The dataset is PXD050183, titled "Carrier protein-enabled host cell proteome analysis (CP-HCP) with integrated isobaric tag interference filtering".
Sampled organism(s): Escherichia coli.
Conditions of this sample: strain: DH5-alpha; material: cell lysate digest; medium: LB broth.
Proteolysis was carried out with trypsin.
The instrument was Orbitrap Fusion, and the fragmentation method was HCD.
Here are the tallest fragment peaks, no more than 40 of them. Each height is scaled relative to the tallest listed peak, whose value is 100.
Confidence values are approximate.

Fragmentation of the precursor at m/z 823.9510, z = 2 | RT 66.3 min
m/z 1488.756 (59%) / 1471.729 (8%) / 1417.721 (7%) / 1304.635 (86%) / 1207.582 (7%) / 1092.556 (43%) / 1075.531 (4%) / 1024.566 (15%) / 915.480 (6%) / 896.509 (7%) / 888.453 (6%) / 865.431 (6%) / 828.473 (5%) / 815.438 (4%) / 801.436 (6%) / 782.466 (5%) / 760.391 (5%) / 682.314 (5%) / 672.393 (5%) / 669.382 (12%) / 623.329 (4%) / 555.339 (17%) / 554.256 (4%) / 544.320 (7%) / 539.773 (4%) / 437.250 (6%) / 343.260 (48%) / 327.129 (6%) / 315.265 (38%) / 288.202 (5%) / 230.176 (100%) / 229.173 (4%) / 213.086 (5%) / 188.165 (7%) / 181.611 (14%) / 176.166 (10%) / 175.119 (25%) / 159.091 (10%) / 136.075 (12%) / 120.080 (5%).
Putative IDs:
1. (tmt)-LPDNINQWYVR (almost certain)
Mods: a TMT 6/10/11-plex tag on the N-terminus
Molecular formula: C73[13C]4H116N19[15N]O20
Monoisotopic mass: 1645.8779 Da
Precursor error: +5.8 ppm
Explained intensity: 45%
Backbone bonds with an ion: 9 of 10
Protein's organism: Escherichia coli
Matched peaks:
175.119 → y1
437.250 → y3
623.329 → y4
865.431 → y6
1092.556 → y8
1207.582 → y9
1304.635 → y10
555.339 → b3
669.382 → b4
782.466 → b5
896.509 → b6
1024.566 → b7
1075.531 → y8-NH3
815.438 → precursor-NH3²⁺
213.086 → PD internal
327.129 → PDN internal
554.256 → PDNIN internal
682.314 → PDNINQ internal
136.075 → immonium Y
159.091 → immonium W